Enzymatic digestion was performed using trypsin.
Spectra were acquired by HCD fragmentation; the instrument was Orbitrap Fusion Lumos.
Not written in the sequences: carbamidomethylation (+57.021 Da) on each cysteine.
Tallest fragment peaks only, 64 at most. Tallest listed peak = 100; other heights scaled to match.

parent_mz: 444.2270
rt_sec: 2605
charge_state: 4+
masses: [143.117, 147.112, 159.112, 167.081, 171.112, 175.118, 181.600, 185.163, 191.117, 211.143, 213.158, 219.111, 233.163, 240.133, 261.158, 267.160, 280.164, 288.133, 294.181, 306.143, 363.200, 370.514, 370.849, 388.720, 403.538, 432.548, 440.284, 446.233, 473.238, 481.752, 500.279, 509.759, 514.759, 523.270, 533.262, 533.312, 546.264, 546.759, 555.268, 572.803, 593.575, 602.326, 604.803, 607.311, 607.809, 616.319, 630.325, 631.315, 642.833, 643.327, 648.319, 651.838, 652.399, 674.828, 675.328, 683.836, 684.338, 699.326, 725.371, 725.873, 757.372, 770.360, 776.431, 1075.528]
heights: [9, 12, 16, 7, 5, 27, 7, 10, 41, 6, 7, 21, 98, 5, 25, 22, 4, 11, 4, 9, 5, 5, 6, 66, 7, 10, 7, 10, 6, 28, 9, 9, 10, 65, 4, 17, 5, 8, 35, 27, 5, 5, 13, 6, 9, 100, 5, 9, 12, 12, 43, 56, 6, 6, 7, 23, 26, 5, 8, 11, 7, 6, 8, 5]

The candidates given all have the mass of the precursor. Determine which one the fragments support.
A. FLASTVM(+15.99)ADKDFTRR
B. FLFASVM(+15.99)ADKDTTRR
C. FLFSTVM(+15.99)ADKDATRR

(B)
For the b and y ions, the match counts are 3 for A, 16 for B and 4 for C.

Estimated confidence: 0.99
Identified fragments:
- 175.118: y1+
- 191.117: internal FA-CO
- 219.111: internal FA
- 233.163: a2+
- 261.158: b2+
- 267.160: y4++
- 288.133: internal FAS-H2O
- 306.143: internal FAS
- 370.514: y9+++
- 370.849: y9+++ 13C
- 388.720: y6++
- 403.538: y10+++
- 432.548: y11+++
- 446.233: y7++
- 473.238: y8-NH3++
- 481.752: y8++
- 523.270: y9-CH4SO++
- 533.312: y4+
- 546.264: y9-H2O++
- 546.759: y9-NH3++
- 555.268: y9++
- 572.803: y10-CH4SO++
- 604.803: y10++
- 616.319: y11-CH4SO++
- 630.325: y5-H2O+
- 631.315: y5-NH3+
- 648.319: y11++
- 651.838: y12-CH4SO++
- 674.828: y12-H2O++
- 675.328: y12-NH3++
- 683.836: y12++
- 684.338: y12++ 13C
- 725.371: y13-CH4SO++
- 725.873: y13-CH4SO++ 13C
- 757.372: y13++
- 776.431: y6+